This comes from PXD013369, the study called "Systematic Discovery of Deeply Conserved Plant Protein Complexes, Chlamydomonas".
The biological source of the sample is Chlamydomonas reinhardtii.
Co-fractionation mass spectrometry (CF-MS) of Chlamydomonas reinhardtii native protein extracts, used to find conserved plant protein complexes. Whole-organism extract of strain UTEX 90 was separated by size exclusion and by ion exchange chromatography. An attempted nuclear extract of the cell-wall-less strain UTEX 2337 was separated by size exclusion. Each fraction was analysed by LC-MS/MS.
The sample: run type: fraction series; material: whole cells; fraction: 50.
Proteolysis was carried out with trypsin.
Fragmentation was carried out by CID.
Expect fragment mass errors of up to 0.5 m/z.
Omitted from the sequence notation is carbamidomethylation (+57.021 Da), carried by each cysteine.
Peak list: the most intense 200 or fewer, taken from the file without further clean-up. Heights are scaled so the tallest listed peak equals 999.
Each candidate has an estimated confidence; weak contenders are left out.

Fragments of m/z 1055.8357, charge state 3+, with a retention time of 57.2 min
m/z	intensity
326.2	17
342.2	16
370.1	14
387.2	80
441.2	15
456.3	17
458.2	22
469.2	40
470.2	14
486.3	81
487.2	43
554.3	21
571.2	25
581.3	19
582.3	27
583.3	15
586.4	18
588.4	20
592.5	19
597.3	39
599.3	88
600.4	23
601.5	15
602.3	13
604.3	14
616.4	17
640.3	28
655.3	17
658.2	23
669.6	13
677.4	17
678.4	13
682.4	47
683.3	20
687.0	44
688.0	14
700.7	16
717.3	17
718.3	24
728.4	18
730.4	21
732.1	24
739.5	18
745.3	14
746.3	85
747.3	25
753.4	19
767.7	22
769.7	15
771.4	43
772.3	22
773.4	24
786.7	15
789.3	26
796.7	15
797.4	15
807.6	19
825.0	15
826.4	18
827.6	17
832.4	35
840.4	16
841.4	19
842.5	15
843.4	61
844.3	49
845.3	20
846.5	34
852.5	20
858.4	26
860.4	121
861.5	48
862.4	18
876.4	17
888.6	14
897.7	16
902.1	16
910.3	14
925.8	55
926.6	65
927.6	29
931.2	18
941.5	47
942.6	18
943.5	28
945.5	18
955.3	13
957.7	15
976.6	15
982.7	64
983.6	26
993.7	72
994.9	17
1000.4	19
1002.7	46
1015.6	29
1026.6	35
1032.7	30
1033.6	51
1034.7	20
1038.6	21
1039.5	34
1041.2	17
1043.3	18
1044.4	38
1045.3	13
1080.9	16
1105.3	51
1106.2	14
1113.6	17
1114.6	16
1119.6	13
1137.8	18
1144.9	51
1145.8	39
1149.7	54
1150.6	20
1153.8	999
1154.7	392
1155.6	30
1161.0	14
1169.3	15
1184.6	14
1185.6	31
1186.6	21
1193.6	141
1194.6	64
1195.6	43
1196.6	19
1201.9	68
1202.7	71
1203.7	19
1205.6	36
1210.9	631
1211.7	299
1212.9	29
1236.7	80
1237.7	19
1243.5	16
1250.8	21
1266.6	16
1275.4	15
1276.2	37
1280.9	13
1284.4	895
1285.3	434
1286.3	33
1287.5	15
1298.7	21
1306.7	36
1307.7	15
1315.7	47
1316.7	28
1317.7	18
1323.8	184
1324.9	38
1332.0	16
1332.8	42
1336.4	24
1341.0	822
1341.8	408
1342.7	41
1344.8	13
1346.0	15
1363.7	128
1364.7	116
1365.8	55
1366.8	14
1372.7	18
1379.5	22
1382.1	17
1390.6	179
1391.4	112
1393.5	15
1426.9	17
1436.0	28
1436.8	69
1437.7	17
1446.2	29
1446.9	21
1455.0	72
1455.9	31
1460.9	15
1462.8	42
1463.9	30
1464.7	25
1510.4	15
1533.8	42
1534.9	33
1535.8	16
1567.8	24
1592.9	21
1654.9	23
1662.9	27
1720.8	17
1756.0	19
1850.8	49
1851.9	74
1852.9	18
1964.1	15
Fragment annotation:
  387.2 b3
  486.3 b4
  597.3 y10 2+
  599.3 b5
  600.4 b5 M+1
  746.3 b6
  747.3 b6 M+1
  860.4 b7
  861.5 b7 M+1
  941.5 y8
  942.6 y8 M+1
  982.7 y18 2+
  1153.8 y21 2+
  1193.6 y10
  1194.6 y10 M+1
  1210.9 y22 2+
  1284.4 y23 2+
  1298.7 b11-NH3
  1306.7 y11
  1307.7 y11 M+1
  1315.7 b11
  1316.7 b11 M+1
  1341.0 y24 2+
  1363.7 y12
  1364.7 y12 M+1
  1390.6 y25 2+
  1462.8 y13
  1463.9 y13 M+1
  1533.8 y14
  1534.9 y14 M+1
  1662.9 y15
  1850.8 y17
Likeliest peptide: CPEVLFNPNMIGMEAVGIHDTTFNSIMK [99%]
Molecular formula: C138H217N35O42S4
Calculated monoisotopic mass: 3164.4803 Da
Share of listed intensity explained: 46%
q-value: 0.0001
From protein: Actin (P53498)
Species: Chlamydomonas reinhardtii
Order not fixed by the main ion series: C1-E3, P8-M10, G12-M13, H19-D20, T21-K28